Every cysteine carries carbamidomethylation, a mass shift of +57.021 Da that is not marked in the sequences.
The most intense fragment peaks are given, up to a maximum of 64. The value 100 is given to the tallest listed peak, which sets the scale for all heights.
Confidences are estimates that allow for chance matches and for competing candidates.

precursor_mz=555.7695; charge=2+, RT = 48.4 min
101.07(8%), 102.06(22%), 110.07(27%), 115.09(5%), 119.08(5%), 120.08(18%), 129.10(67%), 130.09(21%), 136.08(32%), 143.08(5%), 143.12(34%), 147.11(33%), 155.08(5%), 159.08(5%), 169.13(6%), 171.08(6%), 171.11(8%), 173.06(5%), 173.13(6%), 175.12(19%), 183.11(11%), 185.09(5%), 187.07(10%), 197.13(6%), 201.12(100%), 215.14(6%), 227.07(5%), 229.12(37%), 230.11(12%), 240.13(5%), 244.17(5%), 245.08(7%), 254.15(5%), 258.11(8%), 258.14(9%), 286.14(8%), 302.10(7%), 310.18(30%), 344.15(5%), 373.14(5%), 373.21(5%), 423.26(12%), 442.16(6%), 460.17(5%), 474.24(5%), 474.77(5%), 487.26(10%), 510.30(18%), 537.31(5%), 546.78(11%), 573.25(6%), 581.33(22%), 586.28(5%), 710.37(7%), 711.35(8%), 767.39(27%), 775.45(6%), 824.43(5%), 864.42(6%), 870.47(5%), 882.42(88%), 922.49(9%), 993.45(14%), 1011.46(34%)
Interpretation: VEDGQ[Deamidated]ASLYK (confidence 0.99)
Molecular formula: C48H75N11O19
Precursor mass error: +0.3 ppm
Matched intensity: 66%
Bonds covered: 9 of 9
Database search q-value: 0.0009
Taxon: Mus musculus
Observed mass: 1109.524 Da
Residues the ladder does not order: none
What each peak is:
| m/z | ion |
|---|---|
| 102.06 | imm. E |
| 129.10 | y1-H2O |
| 130.09 | y1-NH3 |
| 136.08 | imm. Y |
| 147.11 | y1 |
| 159.08 | int AS |
| 173.06 | int DG |
| 187.07 | int GQ[Deamidated] |
| 201.12 | a2 |
| 227.07 | int ED-H2O |
| 229.12 | b2 |
| 245.08 | int ED |
| 258.11 | int GQ[Deamidated]A |
| 302.10 | int EDG |
| 310.18 | y2 |
| 344.15 | b3 |
| 373.14 | int DGQ[Deamidated]A |
| 423.26 | y3 |
| 510.30 | y4 |
| 581.33 | y5 |
| 710.37 | y6 |
| 767.39 | y7 |
| 882.42 | y8 |
| 993.45 | y9-H2O |
| 1011.46 | y9 |

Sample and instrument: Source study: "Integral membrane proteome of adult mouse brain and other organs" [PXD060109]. Sample: Mus musculus. Conditions of this sample: genotype: wild type; material: lung; extract: integral membrane fraction (carbonate-extracted); time: adult. Digestion was done with trypsin.